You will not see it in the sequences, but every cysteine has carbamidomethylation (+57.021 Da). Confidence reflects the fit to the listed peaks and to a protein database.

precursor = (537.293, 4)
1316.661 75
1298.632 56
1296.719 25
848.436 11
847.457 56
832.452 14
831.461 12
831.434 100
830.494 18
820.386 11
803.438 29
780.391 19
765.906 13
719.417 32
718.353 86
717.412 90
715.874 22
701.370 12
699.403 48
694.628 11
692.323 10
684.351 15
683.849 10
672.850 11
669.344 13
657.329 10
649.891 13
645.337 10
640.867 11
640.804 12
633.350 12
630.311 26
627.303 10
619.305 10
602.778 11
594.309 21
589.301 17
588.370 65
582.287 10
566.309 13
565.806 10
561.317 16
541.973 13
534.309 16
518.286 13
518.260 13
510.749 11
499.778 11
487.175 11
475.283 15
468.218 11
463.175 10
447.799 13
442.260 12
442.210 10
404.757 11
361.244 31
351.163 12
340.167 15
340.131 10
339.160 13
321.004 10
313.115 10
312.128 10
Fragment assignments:
  361.244 y3 +ITK
  475.283 y4 +N
  588.370 y5 +I
  717.412 y6 +E
  830.494 y7 +I
  589.301 b5
  718.353 b6 +E
  831.434 b7 +I
  565.806 b10++ +KGN
  594.309 b11++ +G
  1316.661 b12 +E
  699.403 y6-H2O
  351.163 b6-NH3++
  499.778 b9-H2O++
  1298.632 b12-H2O
  561.317 a5
  803.438 a7
  566.309 b10++ M+1
Proposed sequence: VRDFAEIKGNGEIEINITK
Conf.: very strong
Lower-ranked matches: -
Molecular formula: C94H156N26O31
Backbone bonds with an ion: 10 of 18
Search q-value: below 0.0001
Measured neutral mass: 2145.143 Da
Order taken from the database: V1-A5, K8-N10, I17-K19

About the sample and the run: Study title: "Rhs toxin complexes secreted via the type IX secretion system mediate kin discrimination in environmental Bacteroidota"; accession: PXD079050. The sample was prepared from Chryseobacterium nematophagum. Recorded for this sample: material: culture supernatant (secreted proteins); time: overnight culture; extract: TCA precipitation. The digest was prepared with trypsin. The mass spectrometer used for acquisition was timsTOF HT.